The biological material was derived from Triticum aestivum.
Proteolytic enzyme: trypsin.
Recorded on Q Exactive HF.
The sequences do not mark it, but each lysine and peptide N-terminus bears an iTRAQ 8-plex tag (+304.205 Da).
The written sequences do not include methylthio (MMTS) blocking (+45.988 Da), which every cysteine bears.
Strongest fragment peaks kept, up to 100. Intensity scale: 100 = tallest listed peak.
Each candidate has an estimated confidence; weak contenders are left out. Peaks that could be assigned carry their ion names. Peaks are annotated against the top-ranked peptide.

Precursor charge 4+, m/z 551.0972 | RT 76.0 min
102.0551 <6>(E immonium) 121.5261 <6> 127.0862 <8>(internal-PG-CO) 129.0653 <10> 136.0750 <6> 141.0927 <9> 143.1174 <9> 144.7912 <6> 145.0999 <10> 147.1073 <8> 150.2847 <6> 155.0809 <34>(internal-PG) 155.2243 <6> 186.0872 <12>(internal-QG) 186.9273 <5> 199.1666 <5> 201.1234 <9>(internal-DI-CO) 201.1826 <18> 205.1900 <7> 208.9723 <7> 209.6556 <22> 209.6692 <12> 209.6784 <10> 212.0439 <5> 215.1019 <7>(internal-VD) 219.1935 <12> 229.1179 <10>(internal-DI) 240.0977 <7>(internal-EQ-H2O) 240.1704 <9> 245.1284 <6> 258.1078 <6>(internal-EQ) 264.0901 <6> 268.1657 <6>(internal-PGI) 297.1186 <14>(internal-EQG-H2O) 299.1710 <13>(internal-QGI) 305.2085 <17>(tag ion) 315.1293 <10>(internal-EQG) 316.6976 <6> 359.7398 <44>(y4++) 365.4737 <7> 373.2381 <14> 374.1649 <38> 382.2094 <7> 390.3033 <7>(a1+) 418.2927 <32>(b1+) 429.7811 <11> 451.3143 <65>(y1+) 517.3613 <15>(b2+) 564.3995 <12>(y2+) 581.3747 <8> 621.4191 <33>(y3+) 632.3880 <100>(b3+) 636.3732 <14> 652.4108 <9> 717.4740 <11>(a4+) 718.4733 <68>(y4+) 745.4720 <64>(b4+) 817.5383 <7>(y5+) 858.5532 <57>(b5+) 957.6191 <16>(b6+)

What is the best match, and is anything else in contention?
IVDILVEQGIVPGIK
Conf.: 99%

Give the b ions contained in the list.
b1, b2, b3, b4, b5 and b6.

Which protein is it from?
Fructose-bisphosphate aldolase (FBA6, A0A9R1GUC0), residues 122 to 136 (not unique: other genes encoding it, 5).

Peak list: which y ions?
y1, y2, y3, y4 and y5.